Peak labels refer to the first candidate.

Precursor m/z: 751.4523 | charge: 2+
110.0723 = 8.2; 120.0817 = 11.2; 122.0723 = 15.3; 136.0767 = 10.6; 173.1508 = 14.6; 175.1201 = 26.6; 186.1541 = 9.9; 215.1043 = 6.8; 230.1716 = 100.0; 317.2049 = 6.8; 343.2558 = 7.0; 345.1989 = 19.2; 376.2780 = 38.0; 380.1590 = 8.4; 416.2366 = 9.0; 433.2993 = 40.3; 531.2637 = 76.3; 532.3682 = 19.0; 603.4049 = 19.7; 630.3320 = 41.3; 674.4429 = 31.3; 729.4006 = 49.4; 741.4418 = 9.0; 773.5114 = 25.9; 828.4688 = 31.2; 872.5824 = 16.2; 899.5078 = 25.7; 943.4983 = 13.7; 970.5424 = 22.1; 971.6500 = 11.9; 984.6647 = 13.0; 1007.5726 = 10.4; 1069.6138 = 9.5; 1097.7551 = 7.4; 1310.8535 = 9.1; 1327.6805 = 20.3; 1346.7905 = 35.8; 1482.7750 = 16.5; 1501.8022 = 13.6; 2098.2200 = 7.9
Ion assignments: 376.28 (y1+ +K[+229.1629]); 433.30 (y2+ +G); 532.37 (y3+ +V); 603.40 (y4+ +A); 674.44 (y5+ +A); 773.51 (y6+ +V); 872.58 (y7+ +V); 971.65 (y8+ +V); 345.20 (b1+ +[+229.1629]-D); 416.24 (b2+ +A); 531.26 (b3+ +D); 630.33 (b4+ +V); 729.40 (b5+ +V); 828.47 (b6+ +V); 899.51 (b7+ +A); 970.54 (b8+ +A); 1069.61 (b9+ +V); 317.20 (a1+); 215.10 (int DV); 230.17 (whole tag)
Proposed sequence: [+229.1629]-DADVVVAAVGK[+229.1629] (99%)
Modified residues: a TMT 6/10/11-plex tag on the N-terminus and a TMT 6/10/11-plex tag on K11
Chemical formula: C61[13C]8H118N14[15N]2O20
Calculated monoisotopic mass: 1500.8917 Da
Matched intensity: 69%
Protein match: Bifunctional protein FolD (folD, Q0KBW5)
Neutral mass: 1500.890 Da
Order not fixed by the main ion series: none

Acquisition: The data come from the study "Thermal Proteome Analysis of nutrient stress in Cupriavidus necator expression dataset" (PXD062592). Source organism: Cupriavidus necator H16. Sample conditions: strain: H16; material: cells. Digestion of the proteins employed trypsin. Instrument for these spectra: Q Exactive. Fragments with a clear isotope pattern were recalculated as singly charged ions.